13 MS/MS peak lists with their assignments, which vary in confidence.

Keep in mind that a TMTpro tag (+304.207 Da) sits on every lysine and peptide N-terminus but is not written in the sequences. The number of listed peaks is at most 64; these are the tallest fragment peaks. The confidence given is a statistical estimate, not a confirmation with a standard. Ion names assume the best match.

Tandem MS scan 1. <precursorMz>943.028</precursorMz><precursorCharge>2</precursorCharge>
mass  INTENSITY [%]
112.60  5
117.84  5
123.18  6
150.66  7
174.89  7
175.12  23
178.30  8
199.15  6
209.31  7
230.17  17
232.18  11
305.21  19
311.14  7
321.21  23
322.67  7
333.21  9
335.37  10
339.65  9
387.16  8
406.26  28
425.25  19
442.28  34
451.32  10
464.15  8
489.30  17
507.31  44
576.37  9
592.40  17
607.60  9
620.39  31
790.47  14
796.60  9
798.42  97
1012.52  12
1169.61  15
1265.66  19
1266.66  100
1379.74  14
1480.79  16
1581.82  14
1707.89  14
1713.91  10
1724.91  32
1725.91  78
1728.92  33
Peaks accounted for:
y_1 +R 175.12
y_4 +PGI 442.28
y_8 798.42
y_10 +VD 1012.52
y_13 +PGV 1265.66
b_1 +T 406.26
b_2 +T 507.31
b_3 +L 620.39
y_4-NH3 425.25
b_2-H2O 489.30
a_3 592.40
cleaved tag 305.21
Ranked matches: {"TTLPGVVDGANNPGIR": "strong"}
Formula: C75[13C]7H138N22[15N]2O26
Bond coverage: 7 of 15
Taxon: Mus musculus

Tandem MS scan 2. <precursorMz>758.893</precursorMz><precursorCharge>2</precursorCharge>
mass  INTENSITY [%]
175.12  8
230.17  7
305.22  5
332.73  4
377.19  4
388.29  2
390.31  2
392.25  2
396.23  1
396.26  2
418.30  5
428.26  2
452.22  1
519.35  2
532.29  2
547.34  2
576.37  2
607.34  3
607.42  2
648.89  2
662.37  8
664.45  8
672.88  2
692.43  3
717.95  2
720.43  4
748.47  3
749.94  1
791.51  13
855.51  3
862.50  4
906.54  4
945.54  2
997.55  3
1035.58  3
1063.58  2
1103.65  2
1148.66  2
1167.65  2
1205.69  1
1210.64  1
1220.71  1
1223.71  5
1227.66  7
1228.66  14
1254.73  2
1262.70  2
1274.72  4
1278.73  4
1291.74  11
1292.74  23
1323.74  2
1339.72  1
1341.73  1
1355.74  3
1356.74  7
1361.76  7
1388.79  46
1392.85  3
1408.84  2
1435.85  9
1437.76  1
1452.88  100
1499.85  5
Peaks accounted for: no assignments
Ranked matches: none found

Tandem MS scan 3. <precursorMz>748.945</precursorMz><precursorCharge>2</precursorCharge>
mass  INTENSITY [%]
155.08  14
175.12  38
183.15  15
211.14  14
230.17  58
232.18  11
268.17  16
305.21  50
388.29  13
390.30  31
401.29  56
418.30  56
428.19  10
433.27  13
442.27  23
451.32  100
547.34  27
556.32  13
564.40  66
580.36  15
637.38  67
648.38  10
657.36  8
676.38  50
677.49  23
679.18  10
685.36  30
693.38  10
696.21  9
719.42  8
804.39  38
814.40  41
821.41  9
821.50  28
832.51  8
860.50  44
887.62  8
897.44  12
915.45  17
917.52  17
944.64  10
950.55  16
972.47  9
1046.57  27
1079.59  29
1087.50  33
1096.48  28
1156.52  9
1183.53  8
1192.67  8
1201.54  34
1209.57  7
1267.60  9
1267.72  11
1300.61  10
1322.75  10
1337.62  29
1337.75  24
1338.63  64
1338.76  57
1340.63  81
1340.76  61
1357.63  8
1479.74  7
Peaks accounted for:
y_1 +K 451.32
y_2 +E 580.36
y_4 +QL 821.50
y_5 +E 950.55
y_6 +E 1079.59
b_1 +L 418.30
b_2 +E 547.34
b_3 +E 676.38
b_5 +QL 917.52
b_6 +E 1046.57
a_1 390.30
a_3 648.38
cleaved tag 305.21
Ranked matches: {"LEEQLEK": "very weak", "LEEQIEK": "very weak"}

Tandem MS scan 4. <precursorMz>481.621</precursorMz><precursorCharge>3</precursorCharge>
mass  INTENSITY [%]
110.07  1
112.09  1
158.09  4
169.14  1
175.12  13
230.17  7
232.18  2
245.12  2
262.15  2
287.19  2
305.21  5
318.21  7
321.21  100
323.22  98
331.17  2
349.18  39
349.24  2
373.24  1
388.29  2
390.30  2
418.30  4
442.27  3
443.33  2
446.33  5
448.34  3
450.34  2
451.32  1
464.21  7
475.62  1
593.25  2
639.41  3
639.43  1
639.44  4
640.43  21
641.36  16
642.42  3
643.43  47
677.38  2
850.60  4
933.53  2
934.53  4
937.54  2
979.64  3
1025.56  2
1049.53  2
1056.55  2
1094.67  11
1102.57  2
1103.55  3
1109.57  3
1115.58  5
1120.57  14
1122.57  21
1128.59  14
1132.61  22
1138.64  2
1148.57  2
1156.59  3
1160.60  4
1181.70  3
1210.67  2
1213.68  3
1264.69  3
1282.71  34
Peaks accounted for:
y_1 +R 175.12
y_2 +S 262.15
y_3 +S 349.18
y_4 +D 464.21
y_5 +E 593.25
y_6 +K 1025.56
b_1 +L 418.30
b_2 +K 850.60
b_3 +E 979.64
b_4 +D 1094.67
b_5 +S 1181.70
y_1-NH3 158.09
y_2-NH3 245.12
y_3-H2O 331.17
a_1 390.30
parent-H2O+++ 475.62
imm R-NH3 112.09
cleaved tag 305.21
Ranked matches: {"LKEDSSR": "strong"}
Formula: C49[13C]14H109N13[15N]4O20
Bond coverage: 6 of 6
Taxon: Mus musculus

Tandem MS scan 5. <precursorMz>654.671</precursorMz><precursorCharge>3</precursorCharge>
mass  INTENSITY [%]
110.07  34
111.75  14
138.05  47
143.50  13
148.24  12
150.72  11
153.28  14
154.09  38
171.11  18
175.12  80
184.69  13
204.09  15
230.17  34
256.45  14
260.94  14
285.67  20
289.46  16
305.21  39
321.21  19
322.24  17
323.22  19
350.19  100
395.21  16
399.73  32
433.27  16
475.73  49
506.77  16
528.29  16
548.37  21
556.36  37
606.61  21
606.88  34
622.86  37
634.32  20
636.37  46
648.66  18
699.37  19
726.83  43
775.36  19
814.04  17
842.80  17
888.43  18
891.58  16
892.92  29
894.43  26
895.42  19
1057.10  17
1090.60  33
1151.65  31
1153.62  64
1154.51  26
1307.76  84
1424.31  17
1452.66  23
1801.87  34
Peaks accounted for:
y_1 +R 175.12
y_5 634.32
y_9++ 475.73
b_1 +Q 433.27
b_2++ +H 285.67
b_3 +E 699.37
b_3++ 350.19
b_4++ +V 399.73
b_6++ +VD 506.77
y_7-NH3 775.36
parent-H2O+++ 648.66
imm H 110.07
cleaved tag 305.21
Ranked matches: {"QHEVVDSAGTSTRDR": "strong"}
Formula: C73[13C]7H133N25[15N]2O30
Bond coverage: 7 of 14
Taxon: Mus musculus

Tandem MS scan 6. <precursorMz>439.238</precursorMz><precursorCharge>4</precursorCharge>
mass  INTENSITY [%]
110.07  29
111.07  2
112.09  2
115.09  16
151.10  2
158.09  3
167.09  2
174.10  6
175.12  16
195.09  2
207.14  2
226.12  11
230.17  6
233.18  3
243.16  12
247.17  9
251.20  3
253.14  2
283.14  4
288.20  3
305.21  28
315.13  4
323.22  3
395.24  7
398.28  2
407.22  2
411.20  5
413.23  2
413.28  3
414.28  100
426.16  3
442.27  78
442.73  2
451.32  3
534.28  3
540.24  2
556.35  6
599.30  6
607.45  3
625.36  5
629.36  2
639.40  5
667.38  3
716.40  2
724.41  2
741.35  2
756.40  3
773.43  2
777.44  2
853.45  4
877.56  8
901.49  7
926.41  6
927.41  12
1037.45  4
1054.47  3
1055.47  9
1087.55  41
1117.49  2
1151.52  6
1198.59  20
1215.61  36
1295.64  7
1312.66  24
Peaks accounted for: no assignments
Ranked matches: none found

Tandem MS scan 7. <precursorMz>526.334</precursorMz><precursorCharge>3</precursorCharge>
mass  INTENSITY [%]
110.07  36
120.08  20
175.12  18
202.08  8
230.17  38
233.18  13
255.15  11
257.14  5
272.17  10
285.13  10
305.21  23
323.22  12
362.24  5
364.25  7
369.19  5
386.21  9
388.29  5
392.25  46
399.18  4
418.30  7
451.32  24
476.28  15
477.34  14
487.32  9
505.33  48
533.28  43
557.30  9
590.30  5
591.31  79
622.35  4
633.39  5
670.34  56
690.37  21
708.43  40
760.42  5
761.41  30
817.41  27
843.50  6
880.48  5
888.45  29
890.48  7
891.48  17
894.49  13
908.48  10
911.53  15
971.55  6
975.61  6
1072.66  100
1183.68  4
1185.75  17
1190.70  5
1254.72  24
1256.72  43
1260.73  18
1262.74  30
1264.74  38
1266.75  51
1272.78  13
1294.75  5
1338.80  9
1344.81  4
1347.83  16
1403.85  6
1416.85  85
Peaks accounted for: no assignments
Ranked matches: no reliable match

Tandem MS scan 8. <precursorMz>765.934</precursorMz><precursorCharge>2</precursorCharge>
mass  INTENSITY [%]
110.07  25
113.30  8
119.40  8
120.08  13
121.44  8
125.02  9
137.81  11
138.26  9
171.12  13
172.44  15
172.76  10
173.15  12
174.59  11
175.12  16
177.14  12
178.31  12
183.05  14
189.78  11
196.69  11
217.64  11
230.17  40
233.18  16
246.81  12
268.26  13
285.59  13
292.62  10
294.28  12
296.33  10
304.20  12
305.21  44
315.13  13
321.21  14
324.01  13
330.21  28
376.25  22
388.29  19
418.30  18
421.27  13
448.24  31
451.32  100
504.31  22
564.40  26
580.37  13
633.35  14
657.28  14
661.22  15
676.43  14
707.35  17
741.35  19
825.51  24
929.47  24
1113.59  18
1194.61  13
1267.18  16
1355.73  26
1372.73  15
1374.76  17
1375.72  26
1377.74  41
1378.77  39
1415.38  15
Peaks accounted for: no assignments
Ranked matches: not identified

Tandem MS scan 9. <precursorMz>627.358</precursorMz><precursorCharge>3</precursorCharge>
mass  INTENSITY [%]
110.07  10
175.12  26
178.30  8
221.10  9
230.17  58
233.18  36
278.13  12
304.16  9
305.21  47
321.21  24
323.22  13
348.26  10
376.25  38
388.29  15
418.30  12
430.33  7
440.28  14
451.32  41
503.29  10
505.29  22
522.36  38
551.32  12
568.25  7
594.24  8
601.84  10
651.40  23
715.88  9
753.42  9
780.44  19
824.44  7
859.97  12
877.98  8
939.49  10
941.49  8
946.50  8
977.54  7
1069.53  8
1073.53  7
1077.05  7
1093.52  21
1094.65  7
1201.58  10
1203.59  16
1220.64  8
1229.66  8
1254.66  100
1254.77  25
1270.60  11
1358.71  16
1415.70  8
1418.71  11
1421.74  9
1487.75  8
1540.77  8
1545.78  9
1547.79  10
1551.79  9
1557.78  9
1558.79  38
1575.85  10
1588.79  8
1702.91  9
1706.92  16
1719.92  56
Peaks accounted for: no assignments
Ranked matches: unassigned

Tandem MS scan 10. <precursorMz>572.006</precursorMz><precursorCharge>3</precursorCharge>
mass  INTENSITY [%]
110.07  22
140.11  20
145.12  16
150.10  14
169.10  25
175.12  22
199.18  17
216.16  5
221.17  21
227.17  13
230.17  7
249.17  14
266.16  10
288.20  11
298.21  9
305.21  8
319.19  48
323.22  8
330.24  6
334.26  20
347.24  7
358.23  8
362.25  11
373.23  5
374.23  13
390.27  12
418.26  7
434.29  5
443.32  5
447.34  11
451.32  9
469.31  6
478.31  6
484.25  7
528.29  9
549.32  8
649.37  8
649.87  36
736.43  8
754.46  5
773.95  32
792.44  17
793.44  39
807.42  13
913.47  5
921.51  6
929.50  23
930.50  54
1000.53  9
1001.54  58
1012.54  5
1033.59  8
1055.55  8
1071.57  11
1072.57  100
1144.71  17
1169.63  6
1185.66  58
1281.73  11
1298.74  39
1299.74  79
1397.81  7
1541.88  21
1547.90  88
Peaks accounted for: no assignments
Ranked matches: unknown

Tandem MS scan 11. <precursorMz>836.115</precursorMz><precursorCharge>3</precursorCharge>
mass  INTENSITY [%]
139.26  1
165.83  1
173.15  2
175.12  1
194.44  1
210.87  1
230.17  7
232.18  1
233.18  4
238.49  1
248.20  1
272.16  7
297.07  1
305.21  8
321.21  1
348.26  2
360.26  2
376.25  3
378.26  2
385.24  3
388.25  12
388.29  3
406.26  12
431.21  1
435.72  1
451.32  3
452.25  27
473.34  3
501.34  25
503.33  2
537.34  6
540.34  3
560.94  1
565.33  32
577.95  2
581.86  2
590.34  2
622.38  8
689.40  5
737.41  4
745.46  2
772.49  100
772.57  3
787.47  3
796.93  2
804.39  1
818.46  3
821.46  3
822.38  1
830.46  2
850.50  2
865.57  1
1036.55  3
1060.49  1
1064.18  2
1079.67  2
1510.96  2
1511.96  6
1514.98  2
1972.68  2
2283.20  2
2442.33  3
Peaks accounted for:
y_1 +K 451.32
y_3 +GN 622.38
y_4 +D 737.41
y_5 +I 850.50
y_7 +GE 1036.55
b_1 +A 376.25
b_5 1079.67
b_5++ 540.34
a_1 348.26
cleaved tag 305.21
Ranked matches: {"AAKEAM[Oxidation]EDGEIDGNK": "strong"}
Formula: C87[13C]21H179N21[15N]6O37S
Bond coverage: 7 of 14
Taxon: Mus musculus

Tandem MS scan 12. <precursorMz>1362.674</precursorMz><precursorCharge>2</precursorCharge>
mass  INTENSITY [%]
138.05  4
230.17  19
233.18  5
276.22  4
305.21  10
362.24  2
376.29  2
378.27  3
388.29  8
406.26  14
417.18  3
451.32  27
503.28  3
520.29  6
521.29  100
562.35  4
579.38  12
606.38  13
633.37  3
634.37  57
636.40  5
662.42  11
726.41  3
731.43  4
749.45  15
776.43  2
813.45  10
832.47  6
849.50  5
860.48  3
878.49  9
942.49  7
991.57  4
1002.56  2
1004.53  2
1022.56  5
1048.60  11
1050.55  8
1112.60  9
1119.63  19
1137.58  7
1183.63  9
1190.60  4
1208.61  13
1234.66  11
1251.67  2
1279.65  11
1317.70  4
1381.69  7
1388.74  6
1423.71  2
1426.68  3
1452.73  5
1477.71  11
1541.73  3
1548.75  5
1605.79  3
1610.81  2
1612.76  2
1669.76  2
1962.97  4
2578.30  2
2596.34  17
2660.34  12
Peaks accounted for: no assignments
Ranked matches: no confident match

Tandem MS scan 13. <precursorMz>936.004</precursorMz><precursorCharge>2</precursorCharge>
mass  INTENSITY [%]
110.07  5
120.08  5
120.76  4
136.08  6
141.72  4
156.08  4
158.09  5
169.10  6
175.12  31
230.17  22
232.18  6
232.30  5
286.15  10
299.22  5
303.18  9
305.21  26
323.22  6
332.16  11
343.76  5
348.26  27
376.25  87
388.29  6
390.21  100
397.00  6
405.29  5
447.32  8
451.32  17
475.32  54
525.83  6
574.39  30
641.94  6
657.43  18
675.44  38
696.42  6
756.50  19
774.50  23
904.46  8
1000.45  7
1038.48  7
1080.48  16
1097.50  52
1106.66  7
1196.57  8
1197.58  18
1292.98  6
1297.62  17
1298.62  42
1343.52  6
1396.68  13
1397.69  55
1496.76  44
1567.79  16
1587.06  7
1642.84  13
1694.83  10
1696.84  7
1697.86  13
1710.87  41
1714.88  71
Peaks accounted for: no assignments
Ranked matches: no peptide assigned

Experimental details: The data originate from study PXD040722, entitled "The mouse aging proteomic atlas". The biological material was derived from Mus musculus. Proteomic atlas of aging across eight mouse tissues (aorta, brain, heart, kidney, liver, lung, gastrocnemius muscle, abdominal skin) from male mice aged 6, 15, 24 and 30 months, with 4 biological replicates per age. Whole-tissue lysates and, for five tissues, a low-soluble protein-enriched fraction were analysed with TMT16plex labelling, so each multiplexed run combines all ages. The digesting enzyme was trypsin. The measurements were made on Orbitrap Fusion Lumos.